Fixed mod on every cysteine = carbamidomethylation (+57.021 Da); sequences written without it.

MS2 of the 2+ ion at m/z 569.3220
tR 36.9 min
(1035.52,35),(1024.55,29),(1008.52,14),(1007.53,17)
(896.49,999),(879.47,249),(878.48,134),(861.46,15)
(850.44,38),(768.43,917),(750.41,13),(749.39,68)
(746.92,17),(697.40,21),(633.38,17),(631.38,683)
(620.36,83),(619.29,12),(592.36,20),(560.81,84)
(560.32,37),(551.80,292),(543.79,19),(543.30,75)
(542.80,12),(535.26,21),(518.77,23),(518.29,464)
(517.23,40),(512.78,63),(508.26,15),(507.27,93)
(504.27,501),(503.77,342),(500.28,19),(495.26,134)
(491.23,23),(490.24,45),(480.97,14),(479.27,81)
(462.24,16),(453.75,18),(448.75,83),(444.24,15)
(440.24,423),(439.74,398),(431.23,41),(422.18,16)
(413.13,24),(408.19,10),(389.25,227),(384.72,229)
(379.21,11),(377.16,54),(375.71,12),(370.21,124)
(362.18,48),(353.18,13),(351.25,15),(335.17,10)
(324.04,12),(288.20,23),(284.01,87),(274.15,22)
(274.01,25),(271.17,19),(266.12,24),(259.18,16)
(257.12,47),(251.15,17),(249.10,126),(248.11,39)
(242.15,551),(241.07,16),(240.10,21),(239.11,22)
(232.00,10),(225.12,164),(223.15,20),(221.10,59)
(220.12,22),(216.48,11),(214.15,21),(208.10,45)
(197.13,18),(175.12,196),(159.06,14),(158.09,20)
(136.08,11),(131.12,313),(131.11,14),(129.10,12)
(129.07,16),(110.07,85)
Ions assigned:
175.12: y1 +R
288.20: y2 +L
389.25: y3 +T
518.29: y4 +E
631.38: y5 +L
768.43: y6 +H
384.72: y6++
896.49: y7 +Q
448.75: y7++
1024.55: y8 +Q
512.78: y8++
242.15: b2 +LQ
370.21: b3 +Q
507.27: b4 +H
620.36: b5 +L
749.39: b6 +E
850.44: b7 +T
158.09: y1-NH3
271.17: y2-NH3
500.28: y4-H2O
375.71: y6-H2O++
878.48: y7-H2O
879.47: y7-NH3
439.74: y7-H2O++
440.24: y7-NH3++
1007.53: y8-NH3
503.77: y8-H2O++
504.27: y8-NH3++
225.12: b2-NH3
353.18: b3-NH3
490.24: b4-NH3
214.15: a2
479.27: a4
592.36: a5
560.32: p-H2O++
560.81: p-NH3++
223.15: HL-CO internal
251.15: HL internal
257.12: QQ internal
266.12: QH internal
379.21: QHL internal
110.07: imm. H
Assignment: LQQHLETLR, probability 99%
Matched intensity: 79%
Cleavages seen: 8 of 8
Source protein: High mobility group protein 20A (HMG20A, Q9NP66)
Location: 281-289
Organism: Homo sapiens
Measured neutral mass: 1136.629 Da
Order taken from the database: none

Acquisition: Biological source: Homo sapiens. The spectra were recorded with HCD fragmentation.